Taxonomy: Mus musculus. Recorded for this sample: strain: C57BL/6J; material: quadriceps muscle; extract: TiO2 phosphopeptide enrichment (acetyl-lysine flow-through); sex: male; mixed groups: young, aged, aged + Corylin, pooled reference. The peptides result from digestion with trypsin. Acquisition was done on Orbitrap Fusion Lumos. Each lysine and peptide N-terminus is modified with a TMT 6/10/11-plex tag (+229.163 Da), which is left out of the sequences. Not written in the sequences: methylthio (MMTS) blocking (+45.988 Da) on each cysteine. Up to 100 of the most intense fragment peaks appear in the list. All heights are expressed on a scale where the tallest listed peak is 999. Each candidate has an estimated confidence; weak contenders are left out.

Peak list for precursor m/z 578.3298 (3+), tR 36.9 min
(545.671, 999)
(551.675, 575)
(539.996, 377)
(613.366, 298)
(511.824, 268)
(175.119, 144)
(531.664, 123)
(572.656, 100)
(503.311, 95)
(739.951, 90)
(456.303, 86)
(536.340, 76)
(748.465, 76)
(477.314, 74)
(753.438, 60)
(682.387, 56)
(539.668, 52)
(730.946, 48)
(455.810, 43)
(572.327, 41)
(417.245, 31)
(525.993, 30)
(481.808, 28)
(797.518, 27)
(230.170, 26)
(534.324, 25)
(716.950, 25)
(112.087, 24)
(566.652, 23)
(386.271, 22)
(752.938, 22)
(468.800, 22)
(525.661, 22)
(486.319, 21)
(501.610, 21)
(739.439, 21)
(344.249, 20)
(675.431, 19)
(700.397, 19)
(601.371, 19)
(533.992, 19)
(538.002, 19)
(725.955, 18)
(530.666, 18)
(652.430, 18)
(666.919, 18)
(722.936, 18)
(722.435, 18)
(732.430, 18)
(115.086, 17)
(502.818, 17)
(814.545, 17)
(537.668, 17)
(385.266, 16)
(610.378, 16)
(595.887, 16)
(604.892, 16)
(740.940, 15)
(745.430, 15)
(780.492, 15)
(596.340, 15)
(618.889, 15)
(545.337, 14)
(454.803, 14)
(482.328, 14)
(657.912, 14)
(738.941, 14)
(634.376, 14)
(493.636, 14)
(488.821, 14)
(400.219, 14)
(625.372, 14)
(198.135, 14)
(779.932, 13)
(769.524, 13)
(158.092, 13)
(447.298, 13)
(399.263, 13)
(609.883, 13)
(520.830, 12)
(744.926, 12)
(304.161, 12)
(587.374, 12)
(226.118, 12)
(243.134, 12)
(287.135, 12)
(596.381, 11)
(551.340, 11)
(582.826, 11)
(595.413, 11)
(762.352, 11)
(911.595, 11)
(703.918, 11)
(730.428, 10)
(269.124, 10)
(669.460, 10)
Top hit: RLLGQRS[Phospho]PVLER
Certainty: 0.99
Other candidates: -
Chemical formula: C69[13C]4H131N23[15N]O22P
Backbone bonds with an ion: 8 of 11
Protein's organism: Mus musculus
Precursor neutral mass: 1731.968 Da
Order taken from the database: L2-G4, P8-V9
What each peak is:
  175.119 y1
  304.161 y2
  417.245 y3
  613.366 y5
  386.271 b1
  669.460 b4
  797.518 b5
  399.263 b5^2
  477.314 b6^2
  779.932 b11^2
  158.092 y1-NH3
  287.135 y2-NH3
  400.219 y3-NH3
  596.340 y5-NH3
  682.387 y6-H3PO4
  762.352 y6-H2O
  625.372 y11-H3PO4^2
  482.328 b2-NH3
  595.413 b3-NH3
  652.430 b4-NH3
  780.492 b5-NH3
  468.800 b6-NH3^2
  511.824 b7-H3PO4^2
  609.883 b9-H3PO4^2
  730.946 b11-H3PO4^2
  769.524 a5
  545.671 precursor-H3PO4^3
  572.327 precursor-H2O^3
  572.656 precursor-NH3^3
  243.134 int LE
  112.087 imm R-NH3
  230.170 intact tag